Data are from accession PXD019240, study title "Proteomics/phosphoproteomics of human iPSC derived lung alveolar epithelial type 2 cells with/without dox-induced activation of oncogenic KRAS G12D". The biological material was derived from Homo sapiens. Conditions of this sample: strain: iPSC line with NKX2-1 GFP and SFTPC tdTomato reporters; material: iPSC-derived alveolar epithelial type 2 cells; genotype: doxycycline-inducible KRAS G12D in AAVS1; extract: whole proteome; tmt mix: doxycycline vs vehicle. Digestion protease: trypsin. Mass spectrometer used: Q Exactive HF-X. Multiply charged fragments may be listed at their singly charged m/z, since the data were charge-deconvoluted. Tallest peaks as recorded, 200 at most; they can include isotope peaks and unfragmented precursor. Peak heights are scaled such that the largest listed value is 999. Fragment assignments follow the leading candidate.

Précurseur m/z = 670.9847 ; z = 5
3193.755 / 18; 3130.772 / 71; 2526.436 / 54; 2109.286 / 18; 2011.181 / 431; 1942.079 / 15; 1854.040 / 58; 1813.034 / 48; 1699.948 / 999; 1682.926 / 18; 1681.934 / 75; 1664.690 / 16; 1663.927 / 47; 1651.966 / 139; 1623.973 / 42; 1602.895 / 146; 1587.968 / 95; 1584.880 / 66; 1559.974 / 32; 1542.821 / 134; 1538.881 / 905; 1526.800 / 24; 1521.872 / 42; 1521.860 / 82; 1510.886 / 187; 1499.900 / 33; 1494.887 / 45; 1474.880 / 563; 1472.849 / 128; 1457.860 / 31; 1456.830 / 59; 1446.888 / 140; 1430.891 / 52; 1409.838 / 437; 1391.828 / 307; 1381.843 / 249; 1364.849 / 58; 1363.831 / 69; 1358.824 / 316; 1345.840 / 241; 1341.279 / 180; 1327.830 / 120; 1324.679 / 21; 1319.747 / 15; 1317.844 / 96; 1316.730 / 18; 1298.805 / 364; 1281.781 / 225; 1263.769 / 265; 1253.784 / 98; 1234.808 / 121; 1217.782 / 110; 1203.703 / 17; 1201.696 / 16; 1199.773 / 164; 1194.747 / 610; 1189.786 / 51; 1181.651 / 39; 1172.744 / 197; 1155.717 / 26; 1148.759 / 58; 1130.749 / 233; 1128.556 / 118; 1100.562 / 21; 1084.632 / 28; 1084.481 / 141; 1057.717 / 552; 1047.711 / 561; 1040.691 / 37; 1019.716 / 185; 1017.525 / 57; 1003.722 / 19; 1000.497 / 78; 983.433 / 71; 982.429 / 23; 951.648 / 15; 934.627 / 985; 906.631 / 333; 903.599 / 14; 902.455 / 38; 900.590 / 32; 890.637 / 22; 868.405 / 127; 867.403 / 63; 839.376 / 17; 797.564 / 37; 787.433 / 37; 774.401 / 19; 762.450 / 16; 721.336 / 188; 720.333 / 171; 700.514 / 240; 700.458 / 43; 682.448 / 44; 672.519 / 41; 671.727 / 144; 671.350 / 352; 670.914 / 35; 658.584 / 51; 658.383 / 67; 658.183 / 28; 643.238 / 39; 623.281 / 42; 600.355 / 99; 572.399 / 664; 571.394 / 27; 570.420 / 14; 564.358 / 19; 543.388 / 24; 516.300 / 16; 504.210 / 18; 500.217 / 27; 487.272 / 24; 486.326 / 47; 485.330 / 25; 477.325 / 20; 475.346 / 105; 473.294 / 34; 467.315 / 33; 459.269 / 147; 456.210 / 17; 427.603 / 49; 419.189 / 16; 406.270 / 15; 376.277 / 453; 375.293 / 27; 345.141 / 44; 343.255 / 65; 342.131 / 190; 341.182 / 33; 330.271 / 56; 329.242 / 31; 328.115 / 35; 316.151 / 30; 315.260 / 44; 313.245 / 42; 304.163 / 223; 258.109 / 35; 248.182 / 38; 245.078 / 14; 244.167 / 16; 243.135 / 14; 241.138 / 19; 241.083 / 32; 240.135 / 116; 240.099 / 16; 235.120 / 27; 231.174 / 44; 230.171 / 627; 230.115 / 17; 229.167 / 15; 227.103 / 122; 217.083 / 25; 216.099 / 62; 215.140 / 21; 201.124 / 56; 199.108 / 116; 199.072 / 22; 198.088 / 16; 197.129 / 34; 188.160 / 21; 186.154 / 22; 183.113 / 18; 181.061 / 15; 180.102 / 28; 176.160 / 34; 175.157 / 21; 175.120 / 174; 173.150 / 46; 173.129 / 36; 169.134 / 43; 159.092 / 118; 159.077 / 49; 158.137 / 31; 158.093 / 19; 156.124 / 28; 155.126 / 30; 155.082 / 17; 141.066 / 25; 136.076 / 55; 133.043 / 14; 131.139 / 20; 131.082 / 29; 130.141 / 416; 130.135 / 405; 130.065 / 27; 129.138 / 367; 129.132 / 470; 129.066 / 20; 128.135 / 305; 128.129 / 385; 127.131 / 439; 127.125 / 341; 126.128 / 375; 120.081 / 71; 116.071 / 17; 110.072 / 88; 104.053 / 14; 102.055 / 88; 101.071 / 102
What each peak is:
mz,ion
101.071,Q immonium
102.055,E immonium
104.053,M immonium
110.072,H immonium
126.128,reporter
127.125,reporter
127.131,reporter
128.129,reporter
128.135,reporter
129.132,reporter
129.138,reporter
130.135,reporter
130.141,reporter
131.139,reporter
159.092,W immonium
169.134,int PV-CO
197.129,int PV
198.088,int SQ-H2O
199.108,int PE-CO
215.140,int EL-CO
216.099,int SQ
217.083,int ED-CO
227.103,int PE
230.115,int QE-CO
230.171,whole tag
231.174,whole tag isotope
235.120,int PH
240.099,int QE-H2O
243.135,int EL
245.078,int ED
258.109,int QE
315.260,a1+
342.131,int PED
343.255,b1+
345.141,int SQE
376.277,y1+
473.294,int DK[TMT6plex]
475.346,y2+
486.326,int K[TMT6plex]Q
572.399,y3+
643.238,int PEDWD
658.183,precursor-CH4SO^5
658.383,precursor-CH4SO^5 isotope
658.584,precursor-CH4SO^5 2nd isotope
682.448,y4-H2O+
700.458,y4+
700.514,b2+
774.401,int DWDK[TMT6plex]
787.433,int WDK[TMT6plex]Q
797.564,b3+
906.631,a4+
934.627,b4+
1000.497,int PEDWDK[TMT6plex]
1019.716,a5+
1040.691,y5-NH3+
1047.711,b5+
1057.717,y5+
1130.749,b6-CH4SO+
1155.717,y6-NH3+
1172.744,y6+
1194.747,b6+
1217.782,b7-CH4SO+
1253.784,a7+
1263.769,b7-H2O+
1281.781,b7+
1345.840,b8-CH4SO+
1358.824,y7+
1381.843,a8+
1391.828,b8-H2O+
1409.838,b8+
1456.830,y8-NH3+
1474.880,b9-CH4SO+
1510.886,a9+
1521.860,b9-NH3+
1538.881,b9+
1584.880,y9-H2O+
1587.968,b10-CH4SO+
1602.895,y9+
1623.973,a10+
1651.966,b10+
1681.934,y10-H2O+
1682.926,y10-H2O+ isotope
1699.948,y10+
1813.034,y11+
1942.079,y12+
Rank 1: [TMT6plex]-IK[TMT6plex]PHLM[Oxidation]SQELPEDWDK[TMT6plex]QPVK[TMT6plex]
P(correct): 0.99
Could also be: -
Modifications: a TMT 6/10/11-plex tag on the N-terminus, a TMT 6/10/11-plex tag on K2, oxidation on M6, a TMT 6/10/11-plex tag on K16 and a TMT 6/10/11-plex tag on K20; Chemical formula: C141[13C]16H252N32[15N]4O41S; Share of listed intensity explained: 71%; Bond coverage: 18 of 19; Source protein: Protein disulfide-isomerase (P4HB, P07237); Taxon: Homo sapiens